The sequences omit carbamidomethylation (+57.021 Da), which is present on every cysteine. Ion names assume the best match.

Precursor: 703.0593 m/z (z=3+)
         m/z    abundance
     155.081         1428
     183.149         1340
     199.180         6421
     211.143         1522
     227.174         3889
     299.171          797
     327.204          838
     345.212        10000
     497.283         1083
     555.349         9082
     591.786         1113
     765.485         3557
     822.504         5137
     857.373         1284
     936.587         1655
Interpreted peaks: {"155.08": "internal-GP", "183.15": "internal-PI-CO", "199.18": "a2", "211.14": "internal-PI", "227.17": "b2", "327.20": "y3-H2O", "345.21": "y3", "555.35": "y5", "765.49": "y7", "822.50": "y8"}
Ranked matches: {"IIETADNTAATAIGPIPLPTK": 0.90}
Calculated mass: 2106.1572 Da | Matched intensity: 88% | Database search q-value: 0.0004 | Observed mass: 2106.156 Da

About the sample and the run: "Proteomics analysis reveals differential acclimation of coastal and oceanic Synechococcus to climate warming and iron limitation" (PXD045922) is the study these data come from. Sample details: organism: Synechococcus sp; material: cells; medium: Aquil synthetic seawater. Digest: trypsin. The instrument in this experiment was Q Exactive.